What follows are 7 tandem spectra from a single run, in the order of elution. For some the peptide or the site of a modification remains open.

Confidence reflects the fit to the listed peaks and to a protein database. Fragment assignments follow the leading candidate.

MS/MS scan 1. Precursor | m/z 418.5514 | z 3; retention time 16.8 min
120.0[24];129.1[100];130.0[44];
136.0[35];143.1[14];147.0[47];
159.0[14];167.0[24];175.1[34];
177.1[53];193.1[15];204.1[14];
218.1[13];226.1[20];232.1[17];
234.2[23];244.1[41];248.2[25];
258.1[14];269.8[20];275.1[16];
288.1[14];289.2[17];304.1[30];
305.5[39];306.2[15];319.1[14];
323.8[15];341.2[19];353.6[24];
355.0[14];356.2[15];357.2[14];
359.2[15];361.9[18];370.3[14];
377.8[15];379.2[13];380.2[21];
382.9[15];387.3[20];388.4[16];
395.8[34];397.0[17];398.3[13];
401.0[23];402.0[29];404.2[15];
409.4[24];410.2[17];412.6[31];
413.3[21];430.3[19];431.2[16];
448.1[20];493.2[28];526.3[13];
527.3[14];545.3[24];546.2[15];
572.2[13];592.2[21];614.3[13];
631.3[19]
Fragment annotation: b(5)++ at 305.5, y(1) at 175.1, y(5) at 545.3, y(7)++ at 380.2, y(4) at 430.3, y(3) at 359.2, y(2) at 288.1
Possible identities:
1) GSRH[+57.0215]DVDAALR [uncertain]
2) [+57.0215]-GSRHDVDAALR [outside chance]
3) GSRHD[+57.0215]VDAALR [outside chance]
Observed mass: 1252.632 Da

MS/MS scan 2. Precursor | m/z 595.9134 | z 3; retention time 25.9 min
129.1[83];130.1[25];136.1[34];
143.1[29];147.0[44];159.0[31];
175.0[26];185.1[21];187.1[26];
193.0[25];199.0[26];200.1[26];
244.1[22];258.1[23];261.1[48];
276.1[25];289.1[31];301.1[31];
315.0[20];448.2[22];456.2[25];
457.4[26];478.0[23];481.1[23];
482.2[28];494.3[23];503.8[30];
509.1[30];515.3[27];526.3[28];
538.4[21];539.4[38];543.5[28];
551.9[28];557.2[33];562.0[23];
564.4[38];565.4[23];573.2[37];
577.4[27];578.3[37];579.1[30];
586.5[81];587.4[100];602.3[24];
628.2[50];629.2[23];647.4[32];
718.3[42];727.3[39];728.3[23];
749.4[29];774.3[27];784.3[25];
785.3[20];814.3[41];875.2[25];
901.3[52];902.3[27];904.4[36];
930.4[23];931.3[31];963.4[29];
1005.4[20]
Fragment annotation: y(1)-H2O at 129.1, y(9) at 901.3, y(6) at 628.2, a(2) at 261.1, y(1) at 147.0, y(8) at 814.3, y(7) at 727.3, imm. Y at 136.1, y(5) at 557.2, b(2) at 289.1, y(9)+++ or y(3)-H2O at 301.1, b(4) at 509.1, y(14)++ at 749.4, y(9) isotope at 902.3, y(4) at 456.2, y(6) isotope at 629.2, y(7) isotope at 728.3, a(4) or y(13)+++ at 481.1
Possible identities:
1) [+57.0215]-C[+57.0215]AGYC[+57.0215]DTSSVATHGDK [uncertain]
2) C[+57.0215]AGYC[+57.0215]D[+57.0215]TSSVATHGDK [outside chance]
Observed mass: 1784.718 Da

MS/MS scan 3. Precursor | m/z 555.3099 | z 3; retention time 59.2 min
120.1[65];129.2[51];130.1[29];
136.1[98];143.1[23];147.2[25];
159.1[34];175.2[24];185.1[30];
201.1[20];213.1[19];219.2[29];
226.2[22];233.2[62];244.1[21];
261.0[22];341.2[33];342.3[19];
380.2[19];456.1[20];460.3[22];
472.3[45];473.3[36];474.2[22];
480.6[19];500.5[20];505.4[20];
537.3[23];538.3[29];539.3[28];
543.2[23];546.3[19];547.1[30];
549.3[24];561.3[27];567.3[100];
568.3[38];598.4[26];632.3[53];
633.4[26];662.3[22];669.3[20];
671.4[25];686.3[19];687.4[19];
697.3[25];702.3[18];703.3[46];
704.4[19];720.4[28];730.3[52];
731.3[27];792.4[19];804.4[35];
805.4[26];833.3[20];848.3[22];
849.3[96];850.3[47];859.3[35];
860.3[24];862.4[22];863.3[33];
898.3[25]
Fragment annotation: b(5) at 567.3, imm. Y at 136.1, y(6) at 632.3, b(6) at 730.3, a(1) or y(1)-H2O at 129.2, y(7) at 703.3, b(5) isotope at 568.3, y(8) at 804.4, b(7) at 859.3, b(3) at 341.2, y(5) at 561.3, b(6) isotope at 731.3, y(6) isotope at 633.4, y(13)++ at 697.3, y(1) at 147.2, b(7) isotope at 860.3, y(12)++ at 662.3, y(4) at 460.3, y(7)-NH3 at 686.3, b(8)++ at 480.6, y(7) isotope at 704.4, b(13)++ at 702.3
Possible identities:
1) RLAPEYETAATSLLK selected as M+1 [secure]
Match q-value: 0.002 | Species: Exaiptasia diaphana | Observed mass: 1662.908 Da (M+1 peak)

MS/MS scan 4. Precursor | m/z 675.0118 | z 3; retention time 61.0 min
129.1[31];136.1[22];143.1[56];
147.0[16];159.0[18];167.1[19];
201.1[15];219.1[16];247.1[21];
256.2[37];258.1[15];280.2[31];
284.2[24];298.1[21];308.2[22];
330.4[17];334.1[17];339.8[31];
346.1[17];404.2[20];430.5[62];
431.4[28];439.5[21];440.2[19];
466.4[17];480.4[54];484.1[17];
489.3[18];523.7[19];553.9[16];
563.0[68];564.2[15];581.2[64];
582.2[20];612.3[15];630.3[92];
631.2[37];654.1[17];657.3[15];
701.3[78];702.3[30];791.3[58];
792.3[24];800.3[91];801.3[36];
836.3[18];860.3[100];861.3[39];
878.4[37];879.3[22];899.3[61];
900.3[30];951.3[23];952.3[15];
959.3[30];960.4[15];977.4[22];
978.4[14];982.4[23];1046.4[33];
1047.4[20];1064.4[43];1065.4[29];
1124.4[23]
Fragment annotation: b(8)-H2O at 860.3, y(6) at 630.3, y(8) at 800.3, y(7) at 701.3, b(10)++ at 563.0, b(5) at 581.2, y(9) at 899.3, b(7) at 791.3, b(9)-H2O++ at 480.4, b(8)-H2O isotope at 861.3, b(8) at 878.4, y(6) isotope at 631.2, y(8) isotope at 801.3, y(10) at 1046.4, b(6)++ at 339.8, a(2) at 280.2, y(9) isotope at 900.3, y(7) isotope at 702.3, b(7) isotope at 792.3, b(10) at 1124.4, b(2) at 308.2, b(9) at 977.4, b(8) isotope at 879.3, y(4) at 404.2, b(5) isotope at 582.2, y(10) isotope at 1047.4, y(10)++ at 523.7, a(1) or y(3)++ at 167.1, b(9)++ at 489.3, y(1) at 147.0, b(10)-H2O++ at 553.9, b(3)++ at 219.1, b(11)++ at 612.3, b(9) isotope at 978.4
Possible identities:
1) H[+57.0215]IEGSPISVM[+15.9949]VVAPEAADK [uncertain]
2) [+57.0215]-HIEGSPISVM[+15.9949]VVAPEAADK [outside chance]
Observed mass: 2022.014 Da

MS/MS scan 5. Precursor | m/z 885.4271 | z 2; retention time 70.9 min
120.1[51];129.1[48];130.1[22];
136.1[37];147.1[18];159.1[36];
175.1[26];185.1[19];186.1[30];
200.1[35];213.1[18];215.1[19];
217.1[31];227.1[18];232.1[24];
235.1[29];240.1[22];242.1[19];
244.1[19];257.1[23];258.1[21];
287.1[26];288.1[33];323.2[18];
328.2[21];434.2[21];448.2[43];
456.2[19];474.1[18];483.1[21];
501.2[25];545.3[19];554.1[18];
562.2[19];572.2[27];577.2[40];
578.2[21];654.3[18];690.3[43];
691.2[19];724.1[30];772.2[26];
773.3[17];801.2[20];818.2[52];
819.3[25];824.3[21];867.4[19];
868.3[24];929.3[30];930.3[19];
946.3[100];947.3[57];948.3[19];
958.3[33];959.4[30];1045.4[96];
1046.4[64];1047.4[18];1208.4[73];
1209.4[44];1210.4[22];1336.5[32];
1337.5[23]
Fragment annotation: y(7) at 946.3, y(8) at 1045.4, y(9) at 1208.4, y(8) isotope at 1046.4, y(7) isotope at 947.3, y(6) at 818.2, y(9) isotope at 1209.4, y(5) at 690.3, y(3) at 448.2, y(4) at 577.2, imm. Y at 136.1, b(3)-H2O at 288.1, y(10) at 1336.5, y(7)-NH3 at 929.3, b(2) at 235.1, y(1) at 175.1, y(6) isotope at 819.3, y(10) isotope at 1337.5, b(4) at 434.2, b(7) at 824.3, y(6)-NH3 at 801.2, y(5) isotope at 691.2, b(5) at 562.2, y(7)-NH3 isotope at 930.3, y(7)++ at 474.1
Possible identities:
1) FSAQQYVQQLESE[+57.0215]R [favoured]
Observed mass: 1768.840 Da

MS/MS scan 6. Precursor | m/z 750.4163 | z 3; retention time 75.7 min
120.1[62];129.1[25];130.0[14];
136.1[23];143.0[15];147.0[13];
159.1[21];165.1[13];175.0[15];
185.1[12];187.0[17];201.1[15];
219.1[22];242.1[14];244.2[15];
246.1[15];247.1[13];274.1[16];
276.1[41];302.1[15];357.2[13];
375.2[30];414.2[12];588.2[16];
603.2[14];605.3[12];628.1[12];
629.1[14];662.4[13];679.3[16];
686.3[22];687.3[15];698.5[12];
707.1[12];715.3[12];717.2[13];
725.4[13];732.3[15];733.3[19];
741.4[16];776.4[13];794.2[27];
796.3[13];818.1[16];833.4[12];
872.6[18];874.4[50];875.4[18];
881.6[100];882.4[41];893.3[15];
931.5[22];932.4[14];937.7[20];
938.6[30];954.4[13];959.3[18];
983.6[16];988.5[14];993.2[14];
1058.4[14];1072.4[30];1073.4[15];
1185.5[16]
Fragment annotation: y(16)++ at 881.6, imm. F at 120.1, b(16)++ at 874.4, b(3) at 375.2, imm. Y at 136.1, a(2) at 219.1, b(17)++ at 931.5, y(11) at 1185.5, y(16)+++ at 588.2, y(1) at 175.0, y(13)++ at 725.4, b(3)-H2O at 357.2, y(6) at 715.3, y(15)++ at 833.4, y(6)-NH3 at 698.5
Possible identities:
1) VFQLPNTTYIGGDKNVLTLR [probable]
Observed mass: 2248.227 Da

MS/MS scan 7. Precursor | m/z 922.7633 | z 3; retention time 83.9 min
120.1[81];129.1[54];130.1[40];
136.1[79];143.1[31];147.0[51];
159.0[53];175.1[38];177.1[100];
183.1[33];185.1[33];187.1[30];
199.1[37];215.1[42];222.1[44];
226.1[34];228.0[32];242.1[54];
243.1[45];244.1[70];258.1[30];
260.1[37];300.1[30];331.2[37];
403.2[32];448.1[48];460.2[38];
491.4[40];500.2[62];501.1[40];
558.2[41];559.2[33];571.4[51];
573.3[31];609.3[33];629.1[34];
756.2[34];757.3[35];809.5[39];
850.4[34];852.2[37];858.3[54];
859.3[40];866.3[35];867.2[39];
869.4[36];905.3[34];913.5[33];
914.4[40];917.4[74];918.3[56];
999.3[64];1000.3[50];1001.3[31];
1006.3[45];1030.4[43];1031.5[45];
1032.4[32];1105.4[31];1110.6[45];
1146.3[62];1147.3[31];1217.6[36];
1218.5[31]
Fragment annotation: imm. F at 120.1, imm. Y at 136.1, y(8) at 917.4, b(8) at 999.3, b(9) at 1146.3, b(8)++ at 500.2, y(2)-H2O at 242.1, y(1) at 147.0, b(8) isotope at 1000.3, y(9) at 1030.4, y(4) at 460.2, y(2) at 260.1, y(3) at 331.2, b(6) at 756.2, y(5) at 559.2, b(5) at 609.3, b(9) isotope at 1147.3
Possible identities:
1) H[+57.0215]GDNQM[+15.9949]QDFLEANYLTEQVEAIK [outside chance]
2) [+57.0215]-HGDNQM[+15.9949]QDFLEANYLTEQVEAIK [outside chance]
3) HGD[+57.0215]NQM[+15.9949]QDFLEANYLTEQVEAIK [outside chance]
Observed mass: 2765.268 Da

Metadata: Sample: Exaiptasia diaphana. The sample: material: host tissue fraction (symbionts removed). The peptides come from proteins digested with trypsin. For these measurements the instrument was Orbitrap Fusion Lumos and fragmentation was done by HCD. The fragment scans are low resolution (about ±0.5 m/z).